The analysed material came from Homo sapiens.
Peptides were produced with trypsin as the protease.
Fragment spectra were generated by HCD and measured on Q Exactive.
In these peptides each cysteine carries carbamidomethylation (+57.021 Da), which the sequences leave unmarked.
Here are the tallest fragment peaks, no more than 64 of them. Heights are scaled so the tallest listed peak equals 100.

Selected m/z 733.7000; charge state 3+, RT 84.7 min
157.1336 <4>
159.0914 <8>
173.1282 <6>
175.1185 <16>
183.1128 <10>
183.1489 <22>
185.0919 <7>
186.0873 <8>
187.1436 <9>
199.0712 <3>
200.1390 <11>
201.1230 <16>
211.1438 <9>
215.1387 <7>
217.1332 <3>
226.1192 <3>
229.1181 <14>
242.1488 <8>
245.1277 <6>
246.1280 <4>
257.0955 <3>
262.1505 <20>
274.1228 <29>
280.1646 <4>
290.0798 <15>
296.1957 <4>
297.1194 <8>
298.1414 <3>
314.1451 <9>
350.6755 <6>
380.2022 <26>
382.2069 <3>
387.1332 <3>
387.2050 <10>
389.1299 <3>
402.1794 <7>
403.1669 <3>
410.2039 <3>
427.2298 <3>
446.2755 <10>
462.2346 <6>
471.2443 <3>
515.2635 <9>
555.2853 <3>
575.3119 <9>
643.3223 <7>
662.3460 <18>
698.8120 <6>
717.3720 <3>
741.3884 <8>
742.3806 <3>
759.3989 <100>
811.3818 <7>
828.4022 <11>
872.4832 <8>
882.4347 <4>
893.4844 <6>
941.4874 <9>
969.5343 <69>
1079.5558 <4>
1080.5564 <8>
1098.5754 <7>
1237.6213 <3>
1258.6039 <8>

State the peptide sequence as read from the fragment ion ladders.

Precursor m/z 733.7000, charge 3+, neutral mass 2198.078 Da.

We read the y series from the C-terminus, starting from water plus a proton (19.018):
y1 175.1185: +156.1007 = R
y2 262.1505: +87.0320 = S
y4 462.2346: +200.0841 = tentatively A + E, order unknown
y5 575.3119: +113.0773 = L/I
y6 662.3460: +87.0341 = S
y7 759.3989: +97.0529 = P
y8 872.4832: +113.0843 = L/I
y9 969.5343: +97.0511 = P
y10 1098.5754: +129.0411 = E
y11 1258.6039: +160.0285 = C(+57.02)
Step from the last y ion to MH+: 940.48 = a gap of unknown composition

b ions read from the N-terminal end; the starting point is a proton (1.007):
b2 274.1228: +273.1155 = tentatively C(+57.02) + L/I, or S + W, order unknown
b3 387.2050: +113.0822 = L/I
b4 515.2635: +128.0585 = Q
b5 643.3223: +128.0588 = Q
b7 828.4022: +185.0799 = tentatively A + N, or G + Q, order unknown
b8 941.4874: +113.0852 = L/I

From these steps alone: [273.1155 Da]LQQ[185.0799 Da]LCEPLPSL[200.0841 Da]SR. Read L as L or I.

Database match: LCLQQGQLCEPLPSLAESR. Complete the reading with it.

273.1155 Da is LC[Carbamidomethyl], whose residues add up to 273.115.
185.0799 Da is GQ, whose residues add up to 185.080.
200.0841 Da is AE, whose residues add up to 200.080.
Its calculated mass is 2198.082 Da, and the precursor gives 2198.078.

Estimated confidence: confident
What each peak is: y7 = 759.3989, y9 = 969.5343, b2 = 274.1228, y7(2+) = 380.2022, internal PL-CO = 183.1489, y2 = 262.1505, y6 = 662.3460, internal SL = 201.1230, y1 = 175.1185, internal CE = 290.0798, b7 = 828.4022, internal SL-H2O = 183.1128, b3 = 387.2050, internal QQG = 314.1451, b4 = 515.2635, y5 = 575.3119, internal PL = 211.1438, b8 = 941.4874, internal LQ = 242.1488, y7-H2O = 741.3884, y10-H2O = 1080.5564, y8 = 872.4832, internal QG = 186.0873, y11 = 1258.6039, internal PS = 185.0919, b5 = 643.3223, y10 = 1098.5754, internal CLQ = 402.1794, b7-NH3 = 811.3818, y4 = 462.2346, internal SL-CO = 173.1282, a2 = 246.1280, internal LCE = 403.1669, internal LQQG = 427.2298, internal CEP = 387.1332
Another precursor seems to contribute: LDSADANFSVWIK, 2+, precursor 733.37. Ions: b2 = 229.1181, y3 = 446.2755, y7 = 893.4844, y9 = 1079.5558, y11 = 1237.6213